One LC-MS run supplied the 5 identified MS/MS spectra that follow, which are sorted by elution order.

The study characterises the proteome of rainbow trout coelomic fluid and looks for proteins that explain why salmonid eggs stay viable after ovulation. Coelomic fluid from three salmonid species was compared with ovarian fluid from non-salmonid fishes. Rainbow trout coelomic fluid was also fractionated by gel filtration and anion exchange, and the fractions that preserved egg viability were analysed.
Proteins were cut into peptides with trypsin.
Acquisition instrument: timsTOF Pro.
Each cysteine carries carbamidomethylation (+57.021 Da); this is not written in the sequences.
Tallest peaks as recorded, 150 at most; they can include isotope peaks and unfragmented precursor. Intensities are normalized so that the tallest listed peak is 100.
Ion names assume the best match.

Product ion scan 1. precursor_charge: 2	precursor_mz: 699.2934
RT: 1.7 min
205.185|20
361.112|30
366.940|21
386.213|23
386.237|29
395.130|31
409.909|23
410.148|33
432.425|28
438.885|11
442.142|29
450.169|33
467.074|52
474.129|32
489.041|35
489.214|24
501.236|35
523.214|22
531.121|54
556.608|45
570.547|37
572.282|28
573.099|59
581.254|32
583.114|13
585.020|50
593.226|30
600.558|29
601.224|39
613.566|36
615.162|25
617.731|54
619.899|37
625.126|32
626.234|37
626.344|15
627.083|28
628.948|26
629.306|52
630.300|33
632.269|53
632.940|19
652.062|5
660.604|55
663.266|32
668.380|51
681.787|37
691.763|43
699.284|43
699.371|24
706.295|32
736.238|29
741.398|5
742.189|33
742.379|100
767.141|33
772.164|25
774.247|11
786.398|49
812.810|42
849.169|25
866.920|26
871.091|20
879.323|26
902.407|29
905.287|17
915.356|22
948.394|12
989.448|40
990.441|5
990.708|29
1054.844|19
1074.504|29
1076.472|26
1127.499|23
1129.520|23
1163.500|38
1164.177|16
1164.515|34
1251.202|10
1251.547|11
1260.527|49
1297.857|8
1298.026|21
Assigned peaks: 386.213 [y3], 501.236 [y4], 572.282 [y5], 629.306 [y6], 742.379 [y7], 902.407 [y8], 989.448 [y9], 1076.472 [y10], 1163.500 [y11], 879.323 [b9-H2O], 699.284 [p++]
Interpretation: M[+15.9949]SSSSCIGADPNR (99%)
Formula: C52H88N18O23S2 | Backbone bonds with an ion: 9 of 12 | Stretches of unproven order: M1-S2, P11-R13

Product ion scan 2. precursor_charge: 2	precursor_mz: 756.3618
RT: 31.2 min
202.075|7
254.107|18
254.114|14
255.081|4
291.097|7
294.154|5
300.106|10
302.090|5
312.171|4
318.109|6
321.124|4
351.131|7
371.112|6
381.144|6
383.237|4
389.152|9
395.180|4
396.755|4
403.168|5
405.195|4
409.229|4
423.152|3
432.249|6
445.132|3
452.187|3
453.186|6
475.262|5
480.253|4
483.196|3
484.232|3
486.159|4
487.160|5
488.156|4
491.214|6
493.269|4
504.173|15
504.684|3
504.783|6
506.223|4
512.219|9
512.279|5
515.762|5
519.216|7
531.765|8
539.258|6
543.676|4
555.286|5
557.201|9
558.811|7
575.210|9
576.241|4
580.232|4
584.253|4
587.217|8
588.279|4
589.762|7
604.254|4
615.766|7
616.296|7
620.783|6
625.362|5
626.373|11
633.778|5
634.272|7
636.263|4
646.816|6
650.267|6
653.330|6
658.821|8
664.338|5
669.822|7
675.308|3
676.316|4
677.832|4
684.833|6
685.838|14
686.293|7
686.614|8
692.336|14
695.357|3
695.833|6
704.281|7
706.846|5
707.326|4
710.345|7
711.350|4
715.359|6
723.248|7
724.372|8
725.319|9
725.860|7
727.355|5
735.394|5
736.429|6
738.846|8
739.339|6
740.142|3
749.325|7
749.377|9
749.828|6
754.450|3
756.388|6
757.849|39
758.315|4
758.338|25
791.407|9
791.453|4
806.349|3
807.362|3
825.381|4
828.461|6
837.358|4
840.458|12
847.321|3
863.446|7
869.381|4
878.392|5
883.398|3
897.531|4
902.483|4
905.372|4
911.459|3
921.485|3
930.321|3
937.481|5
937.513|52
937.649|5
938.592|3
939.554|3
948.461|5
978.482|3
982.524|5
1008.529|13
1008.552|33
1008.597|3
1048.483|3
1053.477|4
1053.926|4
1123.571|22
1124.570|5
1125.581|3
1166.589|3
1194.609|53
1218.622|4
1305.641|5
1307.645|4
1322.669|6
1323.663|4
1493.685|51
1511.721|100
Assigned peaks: 383.237 [y3], 512.279 [y4], 625.362 [y5], 840.458 [y7], 937.513 [y8], 1008.552 [y9], 504.783 [y9++], 1123.571 [y10], 1194.609 [y11], 1322.669 [y12], 318.109 [b2], 389.152 [b3], 504.173 [b4], 575.210 [b5], 633.778 [b11++], 1305.641 [y12-NH3], 653.330 [y12-NH3++], 254.114 [b2-CH4SO], 300.106 [b2-H2O], 486.159 [b4-H2O], 557.201 [b5-H2O], 1511.721 [p], 692.336 [internal PSQLEH], 1124.570 [y10 iso1], 1125.581 [y10 iso2], 1323.663 [y12 iso1]
Interpretation: [+42.0106]-M[+15.9949]QADAPSQLEHVK (99%)
Formula: C63H102N18O23S | Backbone bonds with an ion: 10 of 12 | Stretches of unproven order: S7-Q8, V12-K13

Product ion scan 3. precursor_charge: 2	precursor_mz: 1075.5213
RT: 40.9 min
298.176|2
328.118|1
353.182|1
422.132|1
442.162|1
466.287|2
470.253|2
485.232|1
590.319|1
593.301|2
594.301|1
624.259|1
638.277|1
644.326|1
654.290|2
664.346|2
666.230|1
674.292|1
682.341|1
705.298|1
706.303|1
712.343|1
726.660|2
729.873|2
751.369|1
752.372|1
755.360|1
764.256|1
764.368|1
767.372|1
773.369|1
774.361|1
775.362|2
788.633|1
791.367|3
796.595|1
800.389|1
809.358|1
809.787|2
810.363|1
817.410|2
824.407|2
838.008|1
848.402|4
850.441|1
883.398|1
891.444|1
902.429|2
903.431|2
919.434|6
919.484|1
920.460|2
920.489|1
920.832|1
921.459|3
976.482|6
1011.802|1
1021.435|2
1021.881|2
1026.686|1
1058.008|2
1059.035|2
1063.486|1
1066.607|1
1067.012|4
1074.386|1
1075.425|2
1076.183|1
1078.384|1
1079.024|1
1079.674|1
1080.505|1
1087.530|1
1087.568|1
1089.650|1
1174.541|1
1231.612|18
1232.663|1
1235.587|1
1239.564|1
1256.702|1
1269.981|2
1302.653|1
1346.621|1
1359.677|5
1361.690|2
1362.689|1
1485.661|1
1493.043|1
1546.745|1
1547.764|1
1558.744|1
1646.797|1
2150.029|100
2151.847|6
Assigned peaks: 593.301 [y5], 664.346 [y6], 751.369 [y7], 976.482 [y10], 1231.612 [y13], 1302.653 [y14], 1359.677 [y15], 729.873 [y16++], 1646.797 [y18], 791.367 [b8], 848.402 [b9], 919.434 [b10], 1087.530 [b12], 1174.541 [b13], 902.429 [y9-NH3], 764.368 [y17-H2O++], 674.292 [b7-H2O], 773.369 [b8-H2O], 891.444 [a10], 1067.012 [p-NH3++], 2150.029 [p], 594.301 [y5 iso1], 752.372 [y7 iso1], 903.431 [y9-NH3 iso1]
Interpretation: LTSSDTSVGAPASGPASAGPYTR (90%)
Formula: C90H144N26O35 | Backbone bonds with an ion: 10 of 22 | Stretches of unproven order: L1-D5, T6-S7, P11-A12, G14-A16, G19-R23

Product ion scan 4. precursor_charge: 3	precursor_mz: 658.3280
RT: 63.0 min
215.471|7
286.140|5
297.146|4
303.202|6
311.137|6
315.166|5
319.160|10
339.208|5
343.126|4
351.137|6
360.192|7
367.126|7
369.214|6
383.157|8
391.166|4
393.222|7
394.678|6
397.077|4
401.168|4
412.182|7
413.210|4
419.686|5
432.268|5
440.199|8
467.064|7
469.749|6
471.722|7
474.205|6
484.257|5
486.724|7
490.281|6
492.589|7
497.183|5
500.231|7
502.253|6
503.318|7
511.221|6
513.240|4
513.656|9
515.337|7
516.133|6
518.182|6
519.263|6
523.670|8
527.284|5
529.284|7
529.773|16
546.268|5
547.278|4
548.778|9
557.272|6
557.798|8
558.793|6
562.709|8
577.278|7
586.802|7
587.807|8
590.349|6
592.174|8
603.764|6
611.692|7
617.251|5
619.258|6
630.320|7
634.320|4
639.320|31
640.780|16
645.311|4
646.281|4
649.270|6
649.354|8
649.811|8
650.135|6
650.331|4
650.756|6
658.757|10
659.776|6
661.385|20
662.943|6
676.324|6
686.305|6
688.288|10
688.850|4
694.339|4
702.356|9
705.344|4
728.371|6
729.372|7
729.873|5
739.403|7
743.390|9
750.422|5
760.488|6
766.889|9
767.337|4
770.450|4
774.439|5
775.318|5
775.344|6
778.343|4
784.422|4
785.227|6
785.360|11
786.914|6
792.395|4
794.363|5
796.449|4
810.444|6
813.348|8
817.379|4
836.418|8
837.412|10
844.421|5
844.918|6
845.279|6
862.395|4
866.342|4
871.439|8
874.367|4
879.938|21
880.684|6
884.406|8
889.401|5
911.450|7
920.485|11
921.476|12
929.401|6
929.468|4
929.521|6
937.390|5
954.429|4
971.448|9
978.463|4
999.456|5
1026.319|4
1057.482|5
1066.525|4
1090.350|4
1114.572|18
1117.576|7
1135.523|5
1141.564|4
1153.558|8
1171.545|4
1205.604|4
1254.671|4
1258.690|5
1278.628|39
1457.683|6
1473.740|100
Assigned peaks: 303.202 [y3], 503.318 [y5], 590.349 [y6], 661.385 [y7], 920.485 [y9], 529.284 [y10++], 1114.572 [y11], 557.798 [y11++], 639.320 [y12++], 688.850 [y13++], 1473.740 [y14], 786.914 [y15++], 844.421 [y16++], 879.938 [y17++], 929.468 [y18++], 286.140 [b3], 401.168 [b4], 500.231 [b5], 792.395 [b15++], 548.778 [y11-H2O++], 630.320 [y12-H2O++], 728.371 [y14-H2O++], 871.439 [y17-NH3++], 383.157 [b4-H2O], 360.192 [internal PVY], 518.182 [internal YGHC], 844.918 [y16++ iso1]
Interpretation: DVADVPVYGHCVASISVGK (99%)
Formula: C86H137N23O28S | Backbone bonds with an ion: 15 of 18 | Stretches of unproven order: C11-V12, V17-K19

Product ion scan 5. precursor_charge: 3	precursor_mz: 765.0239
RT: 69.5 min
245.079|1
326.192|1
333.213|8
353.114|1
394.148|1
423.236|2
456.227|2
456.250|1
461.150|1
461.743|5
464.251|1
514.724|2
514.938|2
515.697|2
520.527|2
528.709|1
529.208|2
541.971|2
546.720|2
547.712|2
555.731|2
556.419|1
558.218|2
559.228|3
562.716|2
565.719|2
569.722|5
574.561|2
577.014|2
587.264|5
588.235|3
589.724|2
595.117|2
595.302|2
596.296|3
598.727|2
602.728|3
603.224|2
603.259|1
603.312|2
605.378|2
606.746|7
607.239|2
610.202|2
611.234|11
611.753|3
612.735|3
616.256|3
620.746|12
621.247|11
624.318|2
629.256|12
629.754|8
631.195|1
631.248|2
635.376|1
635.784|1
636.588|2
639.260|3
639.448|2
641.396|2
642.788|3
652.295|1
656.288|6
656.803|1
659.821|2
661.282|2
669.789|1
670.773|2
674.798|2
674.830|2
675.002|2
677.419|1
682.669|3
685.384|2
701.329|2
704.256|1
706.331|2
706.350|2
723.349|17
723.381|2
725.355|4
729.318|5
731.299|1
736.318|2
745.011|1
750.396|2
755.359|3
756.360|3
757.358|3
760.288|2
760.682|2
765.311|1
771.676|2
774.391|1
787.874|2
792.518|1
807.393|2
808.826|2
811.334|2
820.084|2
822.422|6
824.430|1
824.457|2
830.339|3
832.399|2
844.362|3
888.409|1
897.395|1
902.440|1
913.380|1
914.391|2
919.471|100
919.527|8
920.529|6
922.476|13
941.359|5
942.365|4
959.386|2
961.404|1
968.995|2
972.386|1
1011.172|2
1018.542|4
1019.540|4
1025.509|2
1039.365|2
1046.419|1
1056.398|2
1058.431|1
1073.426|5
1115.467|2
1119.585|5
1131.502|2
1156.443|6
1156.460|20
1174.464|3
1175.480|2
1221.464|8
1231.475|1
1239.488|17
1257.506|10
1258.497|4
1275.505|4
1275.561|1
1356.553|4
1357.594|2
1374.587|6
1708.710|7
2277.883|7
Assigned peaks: 333.213 [y3], 464.251 [y4], 595.302 [y5], 723.349 [y6], 822.422 [y7], 919.471 [y8], 1018.542 [y9], 1119.585 [y10], 725.355 [y13++], 832.399 [y15++], 245.079 [b2], 729.318 [b6], 844.362 [b7], 959.386 [b8], 1073.426 [b9], 1174.464 [b10], 1275.505 [b11], 1374.587 [b12], 736.318 [b13++], 706.331 [y6-NH3], 902.440 [y8-NH3], 941.359 [b8-H2O], 1056.398 [b9-NH3], 1156.460 [b10-H2O], 1257.506 [b11-H2O], 629.256 [b11-H2O++], 1356.553 [b12-H2O], 701.329 [a6], 456.227 [internal PVQM], 587.264 [internal PVQMM], 629.754 [b11-H2O++ iso1], 942.365 [b8-H2O iso1], 1019.540 [y9 iso1]
Interpretation: EDTFHVDDNTTVPVQMMSVK (99%)
Formula: C97H153N25O35S2 | Backbone bonds with an ion: 14 of 19 | Stretches of unproven order: E1-D2, T3-H5, S18-K20